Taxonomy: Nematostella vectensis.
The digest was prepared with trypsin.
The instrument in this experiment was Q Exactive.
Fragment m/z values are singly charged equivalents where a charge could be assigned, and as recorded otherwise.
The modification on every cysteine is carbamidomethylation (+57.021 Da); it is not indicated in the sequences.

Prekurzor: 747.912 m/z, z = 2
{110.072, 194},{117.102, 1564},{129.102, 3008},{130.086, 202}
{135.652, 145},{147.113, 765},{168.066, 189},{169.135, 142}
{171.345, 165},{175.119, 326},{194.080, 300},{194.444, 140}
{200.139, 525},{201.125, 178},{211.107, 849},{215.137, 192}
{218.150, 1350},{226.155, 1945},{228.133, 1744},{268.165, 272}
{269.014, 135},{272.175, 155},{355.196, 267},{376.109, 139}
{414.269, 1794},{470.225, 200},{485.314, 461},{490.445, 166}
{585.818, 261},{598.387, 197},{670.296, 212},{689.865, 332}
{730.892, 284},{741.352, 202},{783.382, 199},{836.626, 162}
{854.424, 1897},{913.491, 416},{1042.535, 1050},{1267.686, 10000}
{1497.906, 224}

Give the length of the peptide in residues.
14 amino acid residues.

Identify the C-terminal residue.
K, lysine.

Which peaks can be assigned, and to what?
147.113 y1
218.150 y2
414.269 y4
485.314 y5
598.387 y6
913.491 y9
1042.535 y10
585.818 y11++
1267.686 y12
228.133 b2
129.102 y1-H2O
130.086 y1-NH3
201.125 y2-NH3
689.865 y13-NH3++
211.107 b2-NH3
200.139 a2
226.155 int. PK
268.165 int. APV
355.196 int. PKE
470.225 int. PKED

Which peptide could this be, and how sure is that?
VQPKEDAELAPVAK
P(correct): 99%
Lower-ranked matches: nothing close

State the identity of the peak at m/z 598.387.
m/z 598.387 represents y6, namely the last 6 residues (LAPVAK), charge 1+.

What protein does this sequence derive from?
Staphylococcal nuclease domain-containing protein 1 (NEMVEDRAFT_v1g183195, A7RXU0), residues 367 to 380.

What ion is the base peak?
The peak at m/z 1267.686 is the ion y12, which here means the last 12 residues (PKEDAELAPVAK), charge 1+.

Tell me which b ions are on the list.
b2.